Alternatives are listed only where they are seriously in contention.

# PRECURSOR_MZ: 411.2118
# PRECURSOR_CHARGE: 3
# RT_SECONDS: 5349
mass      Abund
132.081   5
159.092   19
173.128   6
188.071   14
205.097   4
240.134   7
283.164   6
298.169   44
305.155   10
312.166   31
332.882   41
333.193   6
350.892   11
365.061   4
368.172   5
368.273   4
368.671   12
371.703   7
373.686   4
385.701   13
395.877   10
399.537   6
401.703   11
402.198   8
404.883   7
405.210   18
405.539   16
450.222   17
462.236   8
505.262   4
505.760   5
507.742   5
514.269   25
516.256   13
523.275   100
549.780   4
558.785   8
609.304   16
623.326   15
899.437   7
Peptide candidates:
1. SLREHFEKW - 99%
Modifications: none; Calculated monoisotopic mass: 1230.6146 Da; Precursor mass error: -0.8 ppm; Backbone bonds with an ion: 6 of 8; Source protein: Heterogeneous nuclear ribonucleoprotein A3 (HNRNPA3, P51991); Protein positions: 50-58; Measured neutral mass: 1230.614 Da
Labelled peaks:
159.092  imm(W)
173.128  a2
205.097  y1
305.155  y4++
312.166  b5++
333.193  y2
373.686  y5++
385.701  b6++
405.210  precursor-H2O+++
405.539  precursor-NH3+++
450.222  b7++
462.236  y3
505.262  b8-H2O++
505.760  b8-NH3++
507.742  y7-NH3++
514.269  b8++
516.256  y7++
609.304  y4
623.326  b5
899.437  b7

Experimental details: The sample is from Homo sapiens. Sample details: material: peripheral blood mononuclear cells; clinical group: acute myeloid leukemia; extract: HLA-bound peptides (immunoprecipitation). Was there a digestion step? No, the peptides were measured without protease treatment. Fragmentation used: CID.